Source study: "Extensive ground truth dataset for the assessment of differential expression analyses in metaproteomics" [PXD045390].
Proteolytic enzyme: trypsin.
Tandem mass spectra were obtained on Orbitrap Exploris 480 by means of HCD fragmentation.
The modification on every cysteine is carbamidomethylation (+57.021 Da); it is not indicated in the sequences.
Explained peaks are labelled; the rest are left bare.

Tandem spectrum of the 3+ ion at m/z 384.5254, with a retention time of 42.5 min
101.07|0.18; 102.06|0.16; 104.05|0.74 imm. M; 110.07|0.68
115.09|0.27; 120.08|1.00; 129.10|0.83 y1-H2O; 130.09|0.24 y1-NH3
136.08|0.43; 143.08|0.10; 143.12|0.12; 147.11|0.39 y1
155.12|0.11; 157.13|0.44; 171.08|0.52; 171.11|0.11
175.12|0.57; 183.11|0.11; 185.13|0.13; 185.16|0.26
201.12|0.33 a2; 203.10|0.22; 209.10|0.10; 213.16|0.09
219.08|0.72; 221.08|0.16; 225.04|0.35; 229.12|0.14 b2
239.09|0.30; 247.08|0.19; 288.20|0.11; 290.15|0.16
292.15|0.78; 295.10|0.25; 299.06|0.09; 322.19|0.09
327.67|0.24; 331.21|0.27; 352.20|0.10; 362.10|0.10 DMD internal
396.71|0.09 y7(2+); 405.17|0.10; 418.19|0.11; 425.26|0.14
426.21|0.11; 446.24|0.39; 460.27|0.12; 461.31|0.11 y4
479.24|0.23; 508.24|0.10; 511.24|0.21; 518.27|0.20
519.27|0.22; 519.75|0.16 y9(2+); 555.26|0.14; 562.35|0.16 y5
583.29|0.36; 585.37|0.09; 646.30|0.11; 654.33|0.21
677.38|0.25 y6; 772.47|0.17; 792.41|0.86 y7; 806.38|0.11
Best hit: LDMDDTSKVK - very high
PTMs: none
Mass error: +0.3 ppm
Bond coverage: 7 of 9
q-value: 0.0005
Observed mass: 1150.554 Da
Order taken from the database: S7-V9